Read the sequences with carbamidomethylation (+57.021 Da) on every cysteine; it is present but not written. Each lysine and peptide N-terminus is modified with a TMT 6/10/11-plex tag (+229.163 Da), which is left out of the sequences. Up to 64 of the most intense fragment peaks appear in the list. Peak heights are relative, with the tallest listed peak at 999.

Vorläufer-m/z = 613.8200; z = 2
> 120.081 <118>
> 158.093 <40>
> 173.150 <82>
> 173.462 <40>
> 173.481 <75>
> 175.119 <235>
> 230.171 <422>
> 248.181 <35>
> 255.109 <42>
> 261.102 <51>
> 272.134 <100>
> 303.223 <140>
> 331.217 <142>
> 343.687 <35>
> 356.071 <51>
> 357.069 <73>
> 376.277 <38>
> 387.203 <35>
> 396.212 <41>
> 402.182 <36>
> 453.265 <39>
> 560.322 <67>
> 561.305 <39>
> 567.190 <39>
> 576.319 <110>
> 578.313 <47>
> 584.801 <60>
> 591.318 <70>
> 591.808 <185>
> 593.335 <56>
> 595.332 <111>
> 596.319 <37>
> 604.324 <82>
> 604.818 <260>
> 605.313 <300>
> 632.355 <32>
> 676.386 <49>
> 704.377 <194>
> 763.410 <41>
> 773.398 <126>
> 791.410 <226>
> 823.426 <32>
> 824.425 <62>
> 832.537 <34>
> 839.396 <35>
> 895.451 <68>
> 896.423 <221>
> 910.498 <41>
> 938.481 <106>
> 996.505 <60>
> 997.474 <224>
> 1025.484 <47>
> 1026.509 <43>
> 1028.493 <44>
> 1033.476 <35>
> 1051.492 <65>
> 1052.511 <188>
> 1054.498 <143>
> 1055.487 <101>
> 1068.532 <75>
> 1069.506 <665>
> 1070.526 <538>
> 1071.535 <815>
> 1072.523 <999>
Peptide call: TGSTQSFNR (secure, 99%)
Mods: only the fixed ones
Error: +0.0 ppm
Matched intensity: 35%
Cleavages seen: 7 of 8
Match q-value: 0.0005
Species: Chlamydomonas reinhardtii
Observed mass: 1225.625 Da
Marked peaks: 230.17 (cleaved tag); 605.31 (precursor-NH3++); 604.82 (precursor-H2O++); 175.12 (y(1)); 791.41 (b(6)); 896.42 (y(8)); 704.38 (b(5)); 1052.51 (b(8)); 331.22 (b(1)); 303.22 (a(1)); 773.40 (b(6)-H2O); 120.08 (immonium F); 576.32 (b(4)); 938.48 (b(7)); 272.13 (y(2)-NH3); 676.39 (a(5)); 763.41 (a(6)); 158.09 (y(1)-NH3); 839.40 (y(7))

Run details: The sample was sourced from Chlamydomonas reinhardtii. The sample: material: extracellular vesicles from culture medium. The protein sample was treated with trypsin for digestion. The instrument in this experiment was Orbitrap Fusion; ions were fragmented by HCD.